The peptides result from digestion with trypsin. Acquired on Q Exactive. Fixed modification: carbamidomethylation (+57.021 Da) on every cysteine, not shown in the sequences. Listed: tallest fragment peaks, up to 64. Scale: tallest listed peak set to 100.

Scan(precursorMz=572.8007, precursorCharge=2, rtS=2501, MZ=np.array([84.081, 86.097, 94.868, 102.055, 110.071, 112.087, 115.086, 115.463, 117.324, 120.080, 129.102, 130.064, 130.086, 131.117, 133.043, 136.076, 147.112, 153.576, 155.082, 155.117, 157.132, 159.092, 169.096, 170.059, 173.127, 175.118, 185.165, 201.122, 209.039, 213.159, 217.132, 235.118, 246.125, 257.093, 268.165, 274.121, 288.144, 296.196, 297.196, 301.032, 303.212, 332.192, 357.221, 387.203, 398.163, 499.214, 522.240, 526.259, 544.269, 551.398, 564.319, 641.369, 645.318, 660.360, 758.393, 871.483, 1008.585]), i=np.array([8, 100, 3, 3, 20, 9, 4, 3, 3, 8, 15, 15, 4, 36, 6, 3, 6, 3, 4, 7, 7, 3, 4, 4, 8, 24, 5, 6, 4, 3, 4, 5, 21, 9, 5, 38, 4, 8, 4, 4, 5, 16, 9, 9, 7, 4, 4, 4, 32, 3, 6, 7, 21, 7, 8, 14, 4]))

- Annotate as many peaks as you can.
  imm K-17 84.081
imm L/I 86.097
y1-18 129.102
y1-17 130.086
imm C(cam) 133.043
y1 147.112
a2 246.125
b2 274.121
y3 332.192
b3 387.203
PDGQ internal 398.163
y5-18 526.259
y5 544.269
y6 645.318
y7 758.393
y8 871.483

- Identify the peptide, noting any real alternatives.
  LCLITPDGQK (99%)

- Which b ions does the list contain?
  b2 and b3.

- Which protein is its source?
  Protein TolB (tolB, A0A0K2GGW8), residues 369 to 378.